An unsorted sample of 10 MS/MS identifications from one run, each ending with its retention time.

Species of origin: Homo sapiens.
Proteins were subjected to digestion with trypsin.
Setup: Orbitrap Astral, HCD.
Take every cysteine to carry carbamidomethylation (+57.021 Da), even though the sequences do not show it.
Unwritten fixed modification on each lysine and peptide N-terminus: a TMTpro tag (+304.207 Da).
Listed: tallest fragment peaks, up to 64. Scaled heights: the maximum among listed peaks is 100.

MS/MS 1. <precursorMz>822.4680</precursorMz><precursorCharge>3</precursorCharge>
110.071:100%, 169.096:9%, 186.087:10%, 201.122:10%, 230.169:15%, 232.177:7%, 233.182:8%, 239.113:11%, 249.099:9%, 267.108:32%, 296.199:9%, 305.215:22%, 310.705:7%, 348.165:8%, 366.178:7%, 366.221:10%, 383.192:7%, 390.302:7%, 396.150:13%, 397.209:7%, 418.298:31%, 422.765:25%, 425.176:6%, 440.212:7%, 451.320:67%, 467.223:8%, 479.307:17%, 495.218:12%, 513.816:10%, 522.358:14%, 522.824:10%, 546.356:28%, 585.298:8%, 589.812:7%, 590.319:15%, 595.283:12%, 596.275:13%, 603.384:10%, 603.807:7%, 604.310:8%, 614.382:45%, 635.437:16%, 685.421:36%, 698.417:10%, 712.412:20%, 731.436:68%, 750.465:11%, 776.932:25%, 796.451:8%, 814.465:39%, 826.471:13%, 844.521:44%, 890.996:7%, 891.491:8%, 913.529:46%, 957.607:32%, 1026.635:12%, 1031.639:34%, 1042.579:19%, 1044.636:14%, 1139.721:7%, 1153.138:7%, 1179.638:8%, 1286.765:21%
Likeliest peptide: LQGQLLSIEHEVEAYK (99%)
Peak labels: 451.320 = y1; 614.382 = y2; 685.421 = y3; 814.465 = y4; 913.529 = y5; 1042.579 = y6; 1179.638 = y7; 590.319 = y7++; 418.298 = b1; 546.356 = b2; 603.384 = b3; 731.436 = b4; 844.521 = b5; 957.607 = b6; 1044.636 = b7; 1286.765 = b9; 712.412 = b10++; 776.932 = b11++; 826.471 = b12++; 890.996 = b13++; 796.451 = y4-H2O; 1026.635 = b7-H2O; 1139.721 = b8-H2O; 390.302 = a1; 186.087 = QG internal; 201.122 = LS internal; 239.113 = EH-CO internal; 249.099 = EH-H2O internal; 267.108 = EH internal; 348.165 = HEV-H2O internal; 366.178 = HEV internal; 396.150 = EHE internal; 467.223 = SIEH internal; 495.218 = EHEV internal; 110.071 = Imm-H; 305.215 = tag ion; 891.491 = b13++ isotope
Eluted at 12.9 min

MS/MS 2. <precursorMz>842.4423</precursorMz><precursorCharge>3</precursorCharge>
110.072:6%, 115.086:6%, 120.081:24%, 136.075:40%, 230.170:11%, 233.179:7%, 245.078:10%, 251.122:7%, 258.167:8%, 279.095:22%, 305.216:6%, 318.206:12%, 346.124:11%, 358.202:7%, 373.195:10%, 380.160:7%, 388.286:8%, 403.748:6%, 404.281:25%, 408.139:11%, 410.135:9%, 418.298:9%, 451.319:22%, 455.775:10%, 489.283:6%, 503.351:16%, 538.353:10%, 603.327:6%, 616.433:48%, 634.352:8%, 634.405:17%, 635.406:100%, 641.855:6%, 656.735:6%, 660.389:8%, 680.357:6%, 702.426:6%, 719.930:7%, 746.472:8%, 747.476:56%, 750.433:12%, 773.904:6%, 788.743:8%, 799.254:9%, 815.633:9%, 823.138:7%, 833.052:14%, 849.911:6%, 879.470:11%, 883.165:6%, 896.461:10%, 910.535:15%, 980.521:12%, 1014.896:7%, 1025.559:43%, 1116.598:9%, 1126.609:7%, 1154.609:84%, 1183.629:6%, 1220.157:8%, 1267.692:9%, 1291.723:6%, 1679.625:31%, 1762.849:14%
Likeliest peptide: VVLMYDEIFMTEDPSK (99%)
Peak labels: 451.319 = y1; 538.353 = y2; 635.406 = y3; 318.206 = y3++; 750.433 = y4; 879.470 = y5; 980.521 = y6; 404.281 = b1; 503.351 = b2; 616.433 = b3; 747.476 = b4; 910.535 = b5; 1025.559 = b6; 1154.609 = b7; 1267.692 = b8; 1126.609 = a7; 245.078 = DE internal; 279.095 = YD internal; 346.124 = TED internal; 380.160 = FMT internal; 408.139 = YDE internal; 410.135 = MYD internal; 120.081 = Imm-F; 136.075 = Imm-Y; 305.216 = tag ion
Eluted at 15.1 min

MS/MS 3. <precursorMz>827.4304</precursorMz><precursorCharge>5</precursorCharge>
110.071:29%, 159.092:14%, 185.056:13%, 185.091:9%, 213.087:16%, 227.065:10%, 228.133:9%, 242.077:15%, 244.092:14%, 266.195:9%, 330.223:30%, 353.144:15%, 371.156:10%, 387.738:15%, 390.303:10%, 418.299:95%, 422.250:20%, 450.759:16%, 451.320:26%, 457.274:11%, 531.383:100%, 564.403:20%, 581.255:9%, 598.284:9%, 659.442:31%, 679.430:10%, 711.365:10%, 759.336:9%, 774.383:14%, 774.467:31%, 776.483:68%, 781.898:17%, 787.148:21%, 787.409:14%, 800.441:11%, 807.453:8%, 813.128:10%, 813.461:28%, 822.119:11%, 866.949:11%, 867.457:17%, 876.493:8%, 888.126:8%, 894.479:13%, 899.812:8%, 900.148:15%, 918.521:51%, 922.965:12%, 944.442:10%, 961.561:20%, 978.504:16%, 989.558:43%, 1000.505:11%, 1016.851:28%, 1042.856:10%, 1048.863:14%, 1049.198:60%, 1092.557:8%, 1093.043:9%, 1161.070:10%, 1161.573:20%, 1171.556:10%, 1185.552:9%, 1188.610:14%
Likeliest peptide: LLQDSGAPDGTLNIIHGQHEAVNFICDHPDIK (99%)
Peak labels: 451.320 = y1; 564.403 = y2; 679.430 = y3; 776.483 = y4; 457.274 = y5++; 1188.610 = y7; 781.898 = y10++; 866.949 = y12++; 1092.557 = y16++; 1161.070 = y17++; 774.383 = y17+++; 1048.863 = y25+++; 418.299 = b1; 531.383 = b2; 659.442 = b3; 774.467 = b4; 918.521 = b6; 989.558 = b7; 1171.556 = y7-NH3; 922.965 = y13-NH3++; 390.303 = a1; 961.561 = a7; 185.091 = PD-CO internal; 213.087 = PD internal; 228.133 = LN internal; 244.092 = QD internal; 371.156 = PDGT internal; 598.284 = PDGTLN internal; 110.071 = Imm-H; 867.457 = y12++ isotope; 1161.573 = y17++ isotope
Eluted at 11.0 min

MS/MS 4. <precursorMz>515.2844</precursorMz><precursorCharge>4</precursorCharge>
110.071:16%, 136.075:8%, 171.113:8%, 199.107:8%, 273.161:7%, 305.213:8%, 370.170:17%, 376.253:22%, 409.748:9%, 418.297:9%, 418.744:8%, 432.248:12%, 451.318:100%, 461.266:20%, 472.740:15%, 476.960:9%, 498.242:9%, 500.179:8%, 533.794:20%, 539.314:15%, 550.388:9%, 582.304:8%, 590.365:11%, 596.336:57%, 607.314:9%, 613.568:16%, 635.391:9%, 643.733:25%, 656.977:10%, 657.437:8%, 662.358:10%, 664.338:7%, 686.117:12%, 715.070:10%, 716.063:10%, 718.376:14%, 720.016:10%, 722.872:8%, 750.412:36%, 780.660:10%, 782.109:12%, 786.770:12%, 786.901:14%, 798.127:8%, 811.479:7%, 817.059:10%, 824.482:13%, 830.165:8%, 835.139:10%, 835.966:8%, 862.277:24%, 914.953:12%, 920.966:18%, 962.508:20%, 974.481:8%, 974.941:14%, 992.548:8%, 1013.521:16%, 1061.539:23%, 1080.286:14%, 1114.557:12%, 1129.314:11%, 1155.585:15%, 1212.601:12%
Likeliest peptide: AYGPGIEPTGNM(+15.99)VK (99%)
Peak labels: 451.318 = y1; 550.388 = y2; 811.479 = y4; 533.794 = y7++; 376.253 = b1; 539.314 = b2; 596.336 = b3; 750.412 = b5; 992.548 = b7; 370.170 = PTGN internal; 136.075 = Imm-Y; 305.213 = tag ion
Eluted at 5.2 min

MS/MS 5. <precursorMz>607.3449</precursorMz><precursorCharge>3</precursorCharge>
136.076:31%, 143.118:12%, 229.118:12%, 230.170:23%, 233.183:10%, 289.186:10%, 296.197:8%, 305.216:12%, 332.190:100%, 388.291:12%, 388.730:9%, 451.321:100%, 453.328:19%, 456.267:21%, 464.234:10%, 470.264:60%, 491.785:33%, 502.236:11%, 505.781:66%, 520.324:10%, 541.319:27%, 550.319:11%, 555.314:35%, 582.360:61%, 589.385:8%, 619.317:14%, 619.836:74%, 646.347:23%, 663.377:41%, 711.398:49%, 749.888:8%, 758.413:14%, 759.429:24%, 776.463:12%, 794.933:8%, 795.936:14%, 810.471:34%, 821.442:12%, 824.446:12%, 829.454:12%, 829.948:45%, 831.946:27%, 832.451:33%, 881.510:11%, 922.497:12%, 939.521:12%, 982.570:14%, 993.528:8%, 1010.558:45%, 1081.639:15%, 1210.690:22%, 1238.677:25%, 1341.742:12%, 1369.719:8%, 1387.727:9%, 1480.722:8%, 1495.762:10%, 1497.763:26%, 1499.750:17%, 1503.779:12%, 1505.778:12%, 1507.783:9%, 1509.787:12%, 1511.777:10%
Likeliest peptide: RSDLYAVEMK (99%)
Peak labels: 451.321 = y1; 582.360 = y2; 711.398 = y3; 810.471 = y4; 881.510 = y5; 663.377 = b3; 332.190 = b3++; 776.463 = b4; 388.730 = b4++; 939.521 = b5; 470.264 = b5++; 1010.558 = b6; 505.781 = b6++; 555.314 = b7++; 1238.677 = b8; 619.836 = b8++; 1369.719 = b9; 646.347 = b3-NH3; 759.429 = b4-NH3; 922.497 = b5-NH3; 993.528 = b6-NH3; 229.118 = DL internal; 136.076 = Imm-Y; 305.216 = tag ion
Eluted at 4.8 min

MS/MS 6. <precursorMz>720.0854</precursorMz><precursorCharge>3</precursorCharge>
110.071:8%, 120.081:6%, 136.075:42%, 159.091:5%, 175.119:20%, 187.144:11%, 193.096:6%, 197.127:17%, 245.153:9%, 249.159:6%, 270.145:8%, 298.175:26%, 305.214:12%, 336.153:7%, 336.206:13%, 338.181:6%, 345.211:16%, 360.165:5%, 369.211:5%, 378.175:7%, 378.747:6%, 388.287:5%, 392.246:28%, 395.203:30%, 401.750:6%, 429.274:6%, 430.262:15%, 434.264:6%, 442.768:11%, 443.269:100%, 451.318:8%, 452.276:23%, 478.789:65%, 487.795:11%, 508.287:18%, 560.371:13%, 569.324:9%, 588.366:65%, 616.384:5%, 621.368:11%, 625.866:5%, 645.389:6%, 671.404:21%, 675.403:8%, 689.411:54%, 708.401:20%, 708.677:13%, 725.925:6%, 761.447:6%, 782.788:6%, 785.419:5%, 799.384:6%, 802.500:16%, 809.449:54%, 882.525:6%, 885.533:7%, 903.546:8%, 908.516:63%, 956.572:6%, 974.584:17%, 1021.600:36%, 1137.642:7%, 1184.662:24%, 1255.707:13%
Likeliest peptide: SPVTLTAYIVTSLLGYR (99%)
Peak labels: 175.119 = y1; 338.181 = y2; 395.203 = y3; 508.287 = y4; 621.368 = y5; 708.401 = y6; 809.449 = y7; 908.516 = y8; 1021.600 = y9; 1184.662 = y10; 1255.707 = y11; 392.246 = b1; 588.366 = b3; 689.411 = b4; 802.500 = b5; 903.546 = b6; 974.584 = b7; 1137.642 = b8; 378.175 = y3-NH3; 671.404 = b4-H2O; 885.533 = b6-H2O; 956.572 = b7-H2O; 560.371 = a3; 197.127 = PV internal; 298.175 = PVT internal; 336.153 = TAY internal; 136.075 = Imm-Y; 305.214 = tag ion
Eluted at 18.0 min

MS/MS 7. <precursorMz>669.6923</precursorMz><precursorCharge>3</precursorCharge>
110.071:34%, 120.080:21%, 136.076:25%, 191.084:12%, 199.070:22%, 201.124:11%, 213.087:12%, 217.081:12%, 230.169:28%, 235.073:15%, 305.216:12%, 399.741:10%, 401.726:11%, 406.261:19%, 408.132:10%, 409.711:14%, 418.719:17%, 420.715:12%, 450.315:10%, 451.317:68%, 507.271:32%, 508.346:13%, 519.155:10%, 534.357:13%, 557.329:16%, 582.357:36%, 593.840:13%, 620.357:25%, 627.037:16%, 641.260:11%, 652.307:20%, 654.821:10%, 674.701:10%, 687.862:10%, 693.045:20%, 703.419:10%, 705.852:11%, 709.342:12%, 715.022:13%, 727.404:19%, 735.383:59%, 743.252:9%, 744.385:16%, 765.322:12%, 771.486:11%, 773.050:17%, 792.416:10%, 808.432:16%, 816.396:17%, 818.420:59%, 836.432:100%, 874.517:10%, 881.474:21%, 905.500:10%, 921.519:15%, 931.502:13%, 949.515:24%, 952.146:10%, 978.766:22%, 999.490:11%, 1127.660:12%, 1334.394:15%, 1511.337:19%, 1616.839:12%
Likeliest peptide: SDLDTLLSM(+15.99)EMK (95%)
Peak labels: 451.317 = y1; 582.357 = y2; 507.271 = b2; 620.357 = b3; 735.383 = b4; 836.432 = b5; 949.515 = b6; 420.715 = y4-H2O++; 881.474 = y5-CH4SO; 818.420 = b5-H2O; 931.502 = b6-H2O; 808.432 = a5; 921.519 = a6; 305.216 = tag ion
Eluted at 11.7 min

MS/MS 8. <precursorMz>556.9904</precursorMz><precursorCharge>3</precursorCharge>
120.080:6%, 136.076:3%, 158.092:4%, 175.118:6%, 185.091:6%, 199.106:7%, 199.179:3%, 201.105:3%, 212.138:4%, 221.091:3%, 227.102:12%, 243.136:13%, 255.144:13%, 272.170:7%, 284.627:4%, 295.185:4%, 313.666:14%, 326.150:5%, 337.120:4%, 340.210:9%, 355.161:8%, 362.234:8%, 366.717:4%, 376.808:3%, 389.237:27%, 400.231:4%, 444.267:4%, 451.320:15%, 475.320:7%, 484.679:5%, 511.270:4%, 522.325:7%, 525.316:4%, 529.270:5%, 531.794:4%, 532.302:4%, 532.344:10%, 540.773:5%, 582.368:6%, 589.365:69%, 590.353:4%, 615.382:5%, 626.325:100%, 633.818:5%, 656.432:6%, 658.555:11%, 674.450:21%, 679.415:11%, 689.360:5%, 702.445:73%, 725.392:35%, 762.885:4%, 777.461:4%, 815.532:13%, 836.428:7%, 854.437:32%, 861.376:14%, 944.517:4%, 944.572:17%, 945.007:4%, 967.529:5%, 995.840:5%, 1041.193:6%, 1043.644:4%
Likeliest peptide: GLGGLLEVPEQPR (99%)
Peak labels: 175.118 = y1; 272.170 = y2; 400.231 = y3; 529.270 = y4; 626.325 = y5; 313.666 = y5++; 725.392 = y6; 854.437 = y7; 967.529 = y8; 362.234 = b1; 475.320 = b2; 532.344 = b3; 589.365 = b4; 702.445 = b5; 815.532 = b6; 944.572 = b7; 1043.644 = b8; 158.092 = y1-NH3; 255.144 = y2-NH3; 511.270 = y4-H2O; 836.428 = y7-H2O; 531.794 = y9-H2O++; 674.450 = a5; 199.106 = PE-CO internal; 227.102 = PE internal; 243.136 = LE internal; 355.161 = PEQ internal
Eluted at 10.0 min

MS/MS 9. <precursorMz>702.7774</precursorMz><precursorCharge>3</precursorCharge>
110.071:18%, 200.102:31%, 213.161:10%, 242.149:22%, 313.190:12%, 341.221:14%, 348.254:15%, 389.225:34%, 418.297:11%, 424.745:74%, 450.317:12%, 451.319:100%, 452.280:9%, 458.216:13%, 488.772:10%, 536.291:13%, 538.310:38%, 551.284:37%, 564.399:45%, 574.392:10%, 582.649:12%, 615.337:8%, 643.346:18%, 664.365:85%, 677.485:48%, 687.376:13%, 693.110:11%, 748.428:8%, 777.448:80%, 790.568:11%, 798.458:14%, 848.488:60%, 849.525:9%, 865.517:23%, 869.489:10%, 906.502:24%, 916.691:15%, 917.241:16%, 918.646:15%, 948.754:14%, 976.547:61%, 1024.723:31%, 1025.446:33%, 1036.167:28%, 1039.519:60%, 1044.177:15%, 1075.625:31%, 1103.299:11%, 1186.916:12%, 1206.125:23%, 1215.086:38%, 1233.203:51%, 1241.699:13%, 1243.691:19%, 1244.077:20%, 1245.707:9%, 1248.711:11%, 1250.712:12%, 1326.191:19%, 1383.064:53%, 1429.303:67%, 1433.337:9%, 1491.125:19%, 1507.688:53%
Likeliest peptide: MDILAQVLQILLK (99%)
Peak labels: 451.319 = y1; 564.399 = y2; 677.485 = y3; 790.568 = y4; 918.646 = y5; 551.284 = b2; 664.365 = b3; 777.448 = b4; 848.488 = b5; 976.547 = b6; 1075.625 = b7; 341.221 = QVL internal
Eluted at 18.0 min

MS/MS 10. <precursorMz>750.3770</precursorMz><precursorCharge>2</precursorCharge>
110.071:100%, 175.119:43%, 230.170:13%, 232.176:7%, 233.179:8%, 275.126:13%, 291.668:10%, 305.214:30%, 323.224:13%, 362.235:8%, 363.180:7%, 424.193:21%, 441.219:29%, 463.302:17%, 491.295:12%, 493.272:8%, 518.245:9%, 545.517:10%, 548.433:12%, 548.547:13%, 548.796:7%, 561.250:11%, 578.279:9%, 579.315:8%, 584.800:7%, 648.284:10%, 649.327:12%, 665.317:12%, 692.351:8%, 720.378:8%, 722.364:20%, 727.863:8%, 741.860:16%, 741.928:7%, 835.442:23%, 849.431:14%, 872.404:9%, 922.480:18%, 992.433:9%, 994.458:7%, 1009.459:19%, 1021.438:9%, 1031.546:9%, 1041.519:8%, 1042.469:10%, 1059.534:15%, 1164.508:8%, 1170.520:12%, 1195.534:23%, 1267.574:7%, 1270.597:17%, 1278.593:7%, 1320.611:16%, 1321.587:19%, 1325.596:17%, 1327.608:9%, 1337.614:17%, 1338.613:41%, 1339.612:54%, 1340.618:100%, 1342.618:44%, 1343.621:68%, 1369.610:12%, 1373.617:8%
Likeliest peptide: WCALSHHER (99%)
Peak labels: 175.119 = y1; 441.219 = y3; 578.279 = y4; 665.317 = y5; 849.431 = y7; 1009.459 = y8; 491.295 = b1; 722.364 = b3; 835.442 = b4; 922.480 = b5; 1059.534 = b6; 424.193 = y3-NH3; 561.250 = y4-NH3; 648.284 = y5-NH3; 992.433 = y8-NH3; 1041.519 = b6-H2O; 463.302 = a1; 1031.546 = a6; 741.860 = prec-NH3++; 110.071 = Imm-H; 305.214 = tag ion
Eluted at 1.7 min